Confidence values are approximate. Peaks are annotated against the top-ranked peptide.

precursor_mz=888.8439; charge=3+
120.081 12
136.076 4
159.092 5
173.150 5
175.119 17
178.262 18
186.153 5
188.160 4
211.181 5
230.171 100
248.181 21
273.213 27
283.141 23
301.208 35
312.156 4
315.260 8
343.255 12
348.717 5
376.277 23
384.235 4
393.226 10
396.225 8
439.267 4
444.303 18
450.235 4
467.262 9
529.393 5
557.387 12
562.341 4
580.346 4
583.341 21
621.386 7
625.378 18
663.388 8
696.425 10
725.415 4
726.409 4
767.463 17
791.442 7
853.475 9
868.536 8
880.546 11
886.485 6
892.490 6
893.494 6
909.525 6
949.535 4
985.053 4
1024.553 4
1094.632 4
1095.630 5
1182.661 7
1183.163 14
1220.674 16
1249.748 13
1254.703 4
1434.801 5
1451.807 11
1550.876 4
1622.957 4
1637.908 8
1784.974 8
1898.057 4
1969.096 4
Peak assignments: 175.119 [y1 +R], 393.226 [y3 +FA], 791.442 [y7], 396.225 [y7 2+], 892.490 [y8 +T], 1249.748 [y9 +K[+229.1629]], 625.378 [y9 2+], 1451.807 [y11 +SD], 726.409 [y11 2+], 1550.876 [y12 +V], 1637.908 [y13 +S], 1784.974 [y14 +F], 1898.057 [y15 +L], 949.535 [y15 2+], 1969.096 [y16 +A], 985.053 [y16 2+], 1182.661 [y20 2+], 301.208 [b1 +[+229.1629]-A], 583.341 [b4 +PGQ], 696.425 [b5 +L], 767.463 [b6 +A], 880.546 [b7 +L], 273.213 [a1], 283.141 [int(PGQ)], 467.262 [int(PGQLA)], 580.346 [int(PGQLAL)], 120.081 [imm(F)], 230.171 [tag ion], 893.494 [y8 iso1], 1183.163 [y20 2+ iso1]
First choice: [+229.1629]-APGQLALFSVSDK[+229.1629]TGLVEFAR
Certainty: 0.99
Mass error: +1.7 ppm
Intensity explained: 62%
Cleavages seen: 13 of 20
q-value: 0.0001
Observed mass: 2663.510 Da
Order not shown by the fragments: P2-Q4, S11-D12, G15-E18, F19-A20
Looks chimeric with: [+229.1629]-ITLPVDFVTADK[+229.1629], charge 2, m/z 889.03; its peaks: 376.277 [y1], 444.303 [b2], 557.387 [b3], 562.341 [y3], 663.388 [y4], 868.536 [b6], 909.525 [y6], 1024.553 [y7], 1220.674 [y9], 1434.801 [y11]

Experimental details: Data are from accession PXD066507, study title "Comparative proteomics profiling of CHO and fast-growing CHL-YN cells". The sample was obtained from Cricetulus griseus. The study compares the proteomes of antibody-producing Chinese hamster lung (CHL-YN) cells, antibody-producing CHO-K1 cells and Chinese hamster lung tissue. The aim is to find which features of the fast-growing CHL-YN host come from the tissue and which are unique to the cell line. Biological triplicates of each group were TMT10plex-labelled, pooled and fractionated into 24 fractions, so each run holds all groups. RIPA lysis, DTT/iodoacetamide, SP3 cleanup, on-bead trypsin digestion, TMT10plex labelling, pooling, basic reversed-phase fractionation into 24 fractions; nanoLC C18 90 min gradient, Orbitrap Fusion Lumos, data-dependent top-15 HCD MS2. Conditions of this sample: tmt channels: CHO-K1-IgG cells, CHL-YN-IgG cells, lung tissue (triplicates); fraction: 24. The proteins were cleaved with trypsin. MS instrument: Orbitrap Fusion Lumos | fragmentation: HCD.